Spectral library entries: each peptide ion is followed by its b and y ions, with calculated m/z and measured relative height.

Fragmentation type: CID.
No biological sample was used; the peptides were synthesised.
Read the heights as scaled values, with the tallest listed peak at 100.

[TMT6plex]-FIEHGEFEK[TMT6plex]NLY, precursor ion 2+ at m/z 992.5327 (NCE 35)
377.239  27 [b1]
490.323  27 [b2]
619.365  66 [b3]
683.354  6 [y9 2+]
747.875  1 [y10 2+]
756.424  35 [b4]
766.466  39 [y4]
788.432  35 [b9 2+]
804.417  6 [y11 2+]
813.446  11 [b5]
845.454  100 [b10 2+]
895.509  14 [y5]
901.996  79 [b11 2+]
942.488  29 [b6]
1042.577  31 [y6]
1089.557  12 [b7]
1171.620  12 [y7]
1218.599  32 [b8]
1228.641  71 [y8]
1365.700  67 [y9]
1494.743  25 [y10]
1607.827  16 [y11]

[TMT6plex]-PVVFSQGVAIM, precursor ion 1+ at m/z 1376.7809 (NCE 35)
426.291  6 [b2]
525.360  13 [b3]
672.428  20 [b4]
759.460  13 [b5]
887.519  20 [b6]
944.540  36 [b7]
1043.609  70 [b8]
1114.646  92 [b9]
1227.730  100 [b10]

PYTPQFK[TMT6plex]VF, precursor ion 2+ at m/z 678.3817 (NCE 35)
261.123  14 [b2]
265.155  5 [y2]
362.171  33 [b3]
385.244  2 [y4 2+]
449.273  5 [y5 2+]
459.224  2 [b4]
497.800  50 [y6 2+]
546.308  39 [b7 2+]
548.324  28 [y7 2+]
587.282  41 [b5]
595.842  100 [b8 2+]
622.413  21 [y3]
629.855  2 [y8 2+]
734.351  4 [b6]
769.481  15 [y4]
897.540  7 [y5]
994.592  98 [y6]
1091.609  1 [b7]
1095.640  21 [y7]
1190.677  1 [b8]

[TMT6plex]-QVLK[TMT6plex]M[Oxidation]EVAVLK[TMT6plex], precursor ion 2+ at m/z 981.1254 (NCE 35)
376.276  99 [y1]
444.292  9 [y6 2+]
570.381  1 [b3]
588.428  37 [y3]
602.362  1 [b6 2+]
659.465  2 [y4]
687.415  60 [b8 2+]
758.534  26 [y5]
793.491  24 [b10 2+]
802.515  4 [y10 2+]
887.576  92 [y6]
927.639  5 [b4]
1034.612  1 [y7]
1074.675  100 [b5]
1203.717  48 [b6]
1373.823  98 [b8]
1391.870  3 [y8]
1585.975  44 [b10]
1604.022  13 [y10]

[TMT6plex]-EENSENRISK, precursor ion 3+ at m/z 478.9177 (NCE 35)
147.113  6 [y1]
234.145  15 [y2]
252.169  5 [y4 2+]
309.190  35 [y5 2+]
347.229  6 [y3]
359.213  14 [b1]
373.711  11 [y6 2+]
417.227  22 [y7 2+]
474.249  3 [y8 2+]
488.255  28 [b2]
503.330  12 [y4]
538.770  17 [y9 2+]
544.762  82 [b7 2+]
601.304  58 [b8 2+]
602.298  43 [b3]
617.373  45 [y5]
644.820  100 [b9 2+]
689.330  17 [b4]
746.416  8 [y6]
818.373  20 [b5]
833.448  5 [y7]
932.416  3 [b6]

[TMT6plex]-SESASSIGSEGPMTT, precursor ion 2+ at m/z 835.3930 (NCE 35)
317.202  1 [b1]
446.245  3 [b2]
449.206  9 [y4]
506.228  31 [y5]
533.277  2 [b3]
604.314  13 [b4]
635.271  8 [y6]
691.346  12 [b5]
722.303  9 [y7]
778.378  24 [b6]
779.324  76 [y8]
891.462  100 [b7]
892.408  38 [y9]
948.484  12 [b8]
979.440  8 [y10]
1035.516  16 [b9]
1066.472  7 [y11]
1137.509  2 [y12]
1164.558  74 [b10]
1221.580  23 [b11]
1224.541  2 [y13]
1449.673  8 [b13]

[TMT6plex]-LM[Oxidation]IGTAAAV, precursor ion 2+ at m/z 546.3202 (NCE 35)
189.123  29 [y2]
489.267  29 [y6]
490.290  14 [b2]
761.443  14 [b5]
832.480  29 [b6]
903.517  100 [b7]

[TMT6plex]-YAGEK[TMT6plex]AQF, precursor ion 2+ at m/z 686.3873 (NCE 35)
365.182  21 [y3]
393.234  46 [b1]
454.756  3 [y6 2+]
464.271  30 [b2]
490.274  15 [y7 2+]
504.300  44 [b5 2+]
521.292  11 [b3]
539.818  46 [b6 2+]
603.848  100 [b7 2+]
650.335  41 [b4]
722.440  39 [y4]
851.482  10 [y5]
908.504  49 [y6]
979.541  66 [y7]
1007.593  4 [b5]
1078.630  6 [b6]

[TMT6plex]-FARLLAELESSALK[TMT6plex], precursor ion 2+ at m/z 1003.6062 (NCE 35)
376.276  65 [y1]
377.239  25 [b1]
448.276  6 [b2]
488.797  5 [y7 2+]
489.360  30 [y2]
515.816  4 [b7 2+]
553.319  7 [y8 2+]
560.397  20 [y3]
588.837  1 [y9 2+]
604.377  29 [b3]
636.879  5 [b9 2+]
647.429  19 [y4]
680.395  9 [b10 2+]
701.921  5 [y11 2+]
717.461  8 [b4]
723.911  16 [b11 2+]
734.461  100 [y5]
759.430  21 [b12 2+]
779.972  16 [y12 2+]
815.972  36 [b13 2+]
830.545  9 [b5]
863.504  24 [y6]
901.582  24 [b6]
976.588  86 [y7]
1030.625  75 [b7]
1105.630  25 [y8]
1143.709  16 [b8]
1176.667  31 [y9]
1272.751  95 [b9]
1289.751  25 [y10]
1359.783  11 [b10]
1402.835  28 [y11]
1446.815  17 [b11]
1517.853  36 [b12]
1558.937  2 [y12]
1629.974  16 [y13]
1630.937  82 [b13]

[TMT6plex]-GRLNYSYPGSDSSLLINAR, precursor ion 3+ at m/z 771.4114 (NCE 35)
335.714  2 [b4 2+]
360.199  6 [y3]
417.245  3 [b5 2+]
443.293  2 [b2]
460.761  14 [b6 2+]
473.283  14 [y4]
542.293  30 [b7 2+]
556.377  1 [b3]
586.367  17 [y5]
590.819  12 [b8 2+]
615.328  26 [y12 2+]
619.330  6 [b9 2+]
662.846  6 [b10 2+]
670.420  3 [b4]
696.859  7 [y13 2+]
699.451  14 [y6]
720.359  100 [b11 2+]
740.376  9 [y14 2+]
763.875  2 [b12 2+]
786.483  11 [y7]
807.391  21 [b13 2+]
833.483  2 [b5]
863.934  27 [b14 2+]
873.515  53 [y8]
878.929  1 [y16 2+]
920.515  36 [b6]
935.471  2 [y17 2+]
977.018  10 [b16 2+]
988.542  13 [y9]
1013.521  3 [y18 2+]
1034.039  6 [b17 2+]
1069.558  13 [b18 2+]
1075.574  9 [y10]
1083.578  32 [b7]
1132.596  16 [y11]
1229.648  36 [y12]
1392.712  2 [y13]
1439.712  1 [b11]
1479.744  1 [y14]

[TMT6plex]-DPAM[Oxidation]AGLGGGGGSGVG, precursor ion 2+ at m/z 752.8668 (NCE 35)
345.197  35 [b1]
433.204  5 [y6]
490.226  5 [y7]
513.287  15 [b3]
547.247  10 [y8]
604.269  50 [y9]
660.322  35 [b4]
717.353  35 [y10]
731.360  75 [b5]
774.374  20 [y11]
788.381  10 [b6]
845.411  20 [y12]
901.465  100 [b7]
958.487  25 [b8]
992.447  15 [y13]
1015.508  15 [b9]
1072.529  15 [b10]
1129.551  10 [b11]
1160.536  25 [y15]
1186.572  10 [b12]
1273.604  10 [b13]
1330.626  10 [b14]

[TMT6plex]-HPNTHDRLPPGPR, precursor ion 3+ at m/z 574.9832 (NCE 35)
175.119  9 [y1]
262.153  2 [y5 2+]
272.172  5 [y2]
289.666  6 [b3 2+]
329.193  1 [y3]
340.190  2 [b4 2+]
367.229  27 [b1]
396.746  30 [y7 2+]
408.719  10 [b5 2+]
426.246  6 [y4]
454.259  7 [y8 2+]
464.282  6 [b2]
466.233  10 [b6 2+]
522.789  12 [y9 2+]
523.299  43 [y5]
544.283  33 [b7 2+]
578.325  5 [b3]
600.825  11 [b8 2+]
630.334  5 [y11 2+]
636.383  16 [y6]
649.352  7 [b9 2+]
679.372  100 [b4]
697.878  3 [b10 2+]
726.389  21 [b11 2+]
774.915  39 [b12 2+]
792.484  7 [y7]
816.431  4 [b5]
931.458  16 [b6]
1200.644  2 [b8]

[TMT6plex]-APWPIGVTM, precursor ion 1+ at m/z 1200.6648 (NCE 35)
398.260  3 [b2]
520.280  2 [y5]
584.339  62 [b3]
617.333  66 [y6]
681.392  6 [b4]
794.476  64 [b5]
803.412  8 [y7]
851.498  46 [b6]
900.465  100 [y8]
950.566  91 [b7]
1051.614  53 [b8]